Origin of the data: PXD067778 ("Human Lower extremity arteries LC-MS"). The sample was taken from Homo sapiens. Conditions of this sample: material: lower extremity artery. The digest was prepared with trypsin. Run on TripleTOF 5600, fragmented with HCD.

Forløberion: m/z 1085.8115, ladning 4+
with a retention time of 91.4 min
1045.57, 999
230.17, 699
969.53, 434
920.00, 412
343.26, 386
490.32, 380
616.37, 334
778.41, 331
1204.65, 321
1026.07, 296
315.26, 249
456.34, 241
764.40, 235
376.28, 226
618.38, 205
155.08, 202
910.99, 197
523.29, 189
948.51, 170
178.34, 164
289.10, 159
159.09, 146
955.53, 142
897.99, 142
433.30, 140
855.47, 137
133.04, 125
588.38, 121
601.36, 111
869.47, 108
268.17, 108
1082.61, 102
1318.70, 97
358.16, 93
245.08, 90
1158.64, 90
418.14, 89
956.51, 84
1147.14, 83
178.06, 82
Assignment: [TMT6plex]-ILC[Carbamidomethyl]PGGEGFRPNPITVILEDIDEC[Carbamidomethyl]QELPGLC[Carbamidomethyl]QGGK[TMT6plex] - very strong, 99%
Molecular formula: C183[13C]8H309N47[15N]2O59S3; Error: +2.6 ppm; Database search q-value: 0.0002; Stretches of unproven order: P4-E7, G8-N12, P13-I14, I21-D22, E23-L27, G29-L30
Marked peaks: 133.04 -> imm. C(cam) | 155.08 -> internal-PG | 230.17 -> whole tag | 245.08 -> internal-ED | 268.17 -> internal-LPG | 289.10 -> internal-C[Carbamidomethyl]Q | 315.26 -> a1 | 343.26 -> b1 | 358.16 -> internal-LED | 376.28 -> y1 | 418.14 -> internal-EC[Carbamidomethyl]Q | 433.30 -> y2 | 456.34 -> b2 | 490.32 -> y3 | 523.29 -> y8(2+) | 588.38 -> a3 | 601.36 -> y4-NH3 | 616.37 -> b3 | 618.38 -> y4 | 764.40 -> b12(2+) | 778.41 -> y5 | 869.47 -> b14(2+) | 910.99 -> b15-H2O(2+) | 920.00 -> b15(2+) | 948.51 -> y7 | 956.51 -> b7 | 969.53 -> b16(2+) | 1026.07 -> b17(2+) | 1045.57 -> y8 | 1082.61 -> b18(2+) | 1147.14 -> b19(2+) | 1204.65 -> b20(2+) | 1318.70 -> b22(2+)